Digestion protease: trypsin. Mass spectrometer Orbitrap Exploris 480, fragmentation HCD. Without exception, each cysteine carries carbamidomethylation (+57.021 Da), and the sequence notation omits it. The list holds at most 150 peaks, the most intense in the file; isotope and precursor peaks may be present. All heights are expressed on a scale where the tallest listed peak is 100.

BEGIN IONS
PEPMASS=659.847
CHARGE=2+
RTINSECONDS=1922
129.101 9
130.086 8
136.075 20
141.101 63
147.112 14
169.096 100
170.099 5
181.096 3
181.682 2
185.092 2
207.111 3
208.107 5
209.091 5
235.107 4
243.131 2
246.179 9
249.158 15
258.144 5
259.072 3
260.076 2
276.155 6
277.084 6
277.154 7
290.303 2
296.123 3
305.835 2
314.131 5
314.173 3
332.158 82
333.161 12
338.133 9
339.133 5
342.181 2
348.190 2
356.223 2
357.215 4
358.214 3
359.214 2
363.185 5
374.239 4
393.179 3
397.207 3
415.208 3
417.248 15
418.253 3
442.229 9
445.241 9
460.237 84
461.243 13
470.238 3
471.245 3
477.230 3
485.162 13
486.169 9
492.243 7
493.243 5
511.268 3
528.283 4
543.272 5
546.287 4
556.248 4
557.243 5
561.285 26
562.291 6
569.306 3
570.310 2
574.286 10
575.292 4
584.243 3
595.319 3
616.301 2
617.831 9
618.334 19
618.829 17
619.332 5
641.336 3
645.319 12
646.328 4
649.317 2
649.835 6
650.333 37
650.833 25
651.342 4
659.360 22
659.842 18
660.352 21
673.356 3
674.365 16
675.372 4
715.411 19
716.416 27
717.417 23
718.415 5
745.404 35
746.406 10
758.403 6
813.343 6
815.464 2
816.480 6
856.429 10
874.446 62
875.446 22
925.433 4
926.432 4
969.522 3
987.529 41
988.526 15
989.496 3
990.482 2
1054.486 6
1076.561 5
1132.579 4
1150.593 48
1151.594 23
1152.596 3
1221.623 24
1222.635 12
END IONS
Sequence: PAYIEALTPSEK, 0.99
PTMs: none
Elemental formula: C60H95N13O20
Monoisotopic mass: 1317.6816 Da
Share of listed intensity explained: 68%
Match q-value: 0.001
Residues whose order the peaks leave open: none
Peak identities: b2 (169.10), y4 (460.24), b3 (332.16), a2 (141.10), y8 (874.45), y10 (1150.59), y9 (987.53), y7 (745.40), y5 (561.29), y11 (1221.62), y10 isotope (1151.59), y8 isotope (875.45), immonium Y (136.08), precursor++ (659.84), y6 (674.37), y9 isotope (988.53), int(YI-CO) (249.16), a4 (417.25), y1 (147.11), y4 isotope (461.24), y11 isotope (1222.64), b3 isotope (333.16), b6 (645.32), y7 isotope (746.41), b5 (574.29), y8-H2O (856.43), b4 (445.24), y1-H2O (129.10), y4-H2O (442.23), y1-NH3 (130.09), int(YI) (277.15), b7 (758.40), y2 (276.16), y5 isotope (562.29), y5-H2O (543.27), y3 (363.19), b2 isotope (170.10), int(PSE) (314.13), y2-H2O (258.14), int(AY) (235.11), y6 isotope (675.37), y10-H2O (1132.58), b6 isotope (646.33), a5 (546.29), b5 isotope (575.29), int(AYIE) (477.23), a4 isotope (418.25), int(AY-CO) (207.11), y10 2nd isotope (1152.60), int(PSE-H2O) (296.12), y9-H2O (969.52), int(AYI) (348.19), int(PS) (185.09), int(IE) (243.13)